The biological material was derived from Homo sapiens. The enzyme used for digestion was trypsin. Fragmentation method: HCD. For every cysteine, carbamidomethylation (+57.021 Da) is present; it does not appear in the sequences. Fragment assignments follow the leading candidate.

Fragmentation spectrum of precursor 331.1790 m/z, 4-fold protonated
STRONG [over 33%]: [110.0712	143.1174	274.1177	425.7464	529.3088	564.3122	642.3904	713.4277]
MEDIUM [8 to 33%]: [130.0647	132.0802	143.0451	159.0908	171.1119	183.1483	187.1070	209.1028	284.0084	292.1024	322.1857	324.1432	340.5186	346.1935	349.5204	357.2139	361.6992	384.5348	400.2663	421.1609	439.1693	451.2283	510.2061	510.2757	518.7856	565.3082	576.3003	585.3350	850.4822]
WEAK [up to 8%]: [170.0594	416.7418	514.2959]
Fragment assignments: 400.2663 (y(3) +RPK), 529.3088 (y(4) +E), 642.3904 (y(5) +L), 713.4277 (y(6) +A), 357.2139 (y(6)^2+), 850.4822 (y(7) +H), 425.7464 (y(7)^2+), 518.7856 (y(8)^2+ +W), 346.1935 (y(8)^3+), 576.3003 (y(9)^2+ +D), 384.5348 (y(9)^3+), 171.1119 (b(2) +AV), 416.7418 (y(7)-H2O^2+), 510.2757 (y(8)-NH3^2+), 143.1174 (a(2)), 209.1028 (internal HA), 322.1857 (internal HAL), 324.1432 (internal WH), 439.1693 (internal DWH), 451.2283 (internal HALE), 510.2061 (internal DWHA), 110.0712 (H immonium), 159.0908 (W immonium)
Match: AVDWHALERPK
Conf.: very high, 99%
Competing matches: none
Modifications: none
Calculated monoisotopic mass: 1320.6939 Da
Precursor error: -5.3 ppm
Share of listed intensity explained: 73%
Bonds covered: 7 of 10
Residues the ladder does not order: A1-V2, R9-K11